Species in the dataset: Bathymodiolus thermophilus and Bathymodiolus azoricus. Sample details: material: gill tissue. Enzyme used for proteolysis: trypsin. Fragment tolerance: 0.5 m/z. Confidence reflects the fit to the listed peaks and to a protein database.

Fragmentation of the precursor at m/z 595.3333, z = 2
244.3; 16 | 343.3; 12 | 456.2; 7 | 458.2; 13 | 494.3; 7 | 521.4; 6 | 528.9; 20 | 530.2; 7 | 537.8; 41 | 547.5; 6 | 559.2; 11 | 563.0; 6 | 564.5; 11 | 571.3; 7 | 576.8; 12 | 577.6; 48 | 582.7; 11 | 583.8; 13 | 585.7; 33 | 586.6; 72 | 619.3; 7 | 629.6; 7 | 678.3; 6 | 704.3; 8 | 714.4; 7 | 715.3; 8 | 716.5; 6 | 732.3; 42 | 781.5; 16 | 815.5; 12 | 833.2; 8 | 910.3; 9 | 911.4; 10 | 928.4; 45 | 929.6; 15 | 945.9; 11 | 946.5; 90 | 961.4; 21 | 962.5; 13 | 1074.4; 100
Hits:
1. FNQQTLTLKP [99%]
Mods: none
Calculated monoisotopic mass: 1188.6503 Da
Explained intensity: 63%
Backbone bonds with an ion: 6 of 9
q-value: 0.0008
Stretches of unproven order: F1-N2, Q3-T5
Fragment assignments: 244.3 -> y2, 458.2 -> y4, 537.8 -> b9^2, 571.3 -> y5, 586.6 -> parent-18^2, 619.3 -> b5, 704.3 -> a6, 714.4 -> b6-18, 715.3 -> b6-17, 732.3 -> b6, 815.5 -> b7-18, 833.2 -> b7, 911.4 -> y8-17, 928.4 -> y8, 929.6 -> y8 isotope, 946.5 -> b8, 1074.4 -> b9